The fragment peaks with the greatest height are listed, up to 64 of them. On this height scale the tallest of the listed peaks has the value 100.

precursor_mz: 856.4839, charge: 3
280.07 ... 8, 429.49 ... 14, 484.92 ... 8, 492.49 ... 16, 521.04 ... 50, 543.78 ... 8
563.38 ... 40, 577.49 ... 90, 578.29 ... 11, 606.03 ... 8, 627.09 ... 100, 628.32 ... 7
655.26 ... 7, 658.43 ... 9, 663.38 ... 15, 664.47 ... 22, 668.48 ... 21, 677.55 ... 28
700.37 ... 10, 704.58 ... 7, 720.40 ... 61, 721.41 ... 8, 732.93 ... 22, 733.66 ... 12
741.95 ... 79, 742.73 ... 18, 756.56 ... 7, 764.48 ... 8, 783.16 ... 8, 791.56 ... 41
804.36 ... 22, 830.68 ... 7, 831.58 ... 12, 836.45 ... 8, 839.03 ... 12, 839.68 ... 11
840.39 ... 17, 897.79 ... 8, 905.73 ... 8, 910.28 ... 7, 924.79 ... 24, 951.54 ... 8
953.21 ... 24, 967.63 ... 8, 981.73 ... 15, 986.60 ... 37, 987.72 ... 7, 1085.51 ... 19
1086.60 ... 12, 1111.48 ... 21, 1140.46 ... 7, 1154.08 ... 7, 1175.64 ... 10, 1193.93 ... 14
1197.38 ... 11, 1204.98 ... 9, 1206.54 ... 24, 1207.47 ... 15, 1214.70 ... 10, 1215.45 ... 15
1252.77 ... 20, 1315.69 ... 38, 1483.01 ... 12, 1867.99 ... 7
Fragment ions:
663.38	y6
720.40	y7 +G
429.49	y8++ +H
986.60	y9 +E
1085.51	y10 +V
1214.70	y11 +E
1315.69	y12 +T
658.43	y12++
764.48	y14++ +LV
1867.99	y18
492.49	b5++
521.04	b6++ +G
577.49	b7++ +L
1252.77	b8 +V
627.09	b8++
677.55	b9++ +T
1483.01	b10 +E
741.95	b10++
791.56	b11++ +V
924.79	b13++ +EH
953.21	b14++ +G
981.73	b15++ +G
1111.48	b17++ +FL
1140.46	b18++ +G
1197.38	b19++ +N
840.39	y8-NH3
836.45	b4-H2O
732.93	b10-H2O++
721.41	y7 13C
987.72	y9 13C
1086.60	y10 13C
Call: (tmt)-K(tmt)IGPEGLVTEVEHGGFLGNR
Conf.: secure
Alternatives: -
Theoretical neutral mass: 2566.4273 Da
Explained intensity: 68%
From protein: Pyruvate kinase PKLR (Pklr, P53657)
Protein positions: 230-249

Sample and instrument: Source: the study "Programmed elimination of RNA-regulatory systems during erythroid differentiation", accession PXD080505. Organisms in this study: Homo sapiens and Mus musculus. Sample details: material: sorted blood reticulocytes; method: TMT multiplexed, SPS-MS3 with FAIMS; fraction: BPRP fraction 10. Peptides were generated by digestion with trypsin. The data were collected using CID fragmentation. Expect fragment mass errors of up to 0.5 m/z.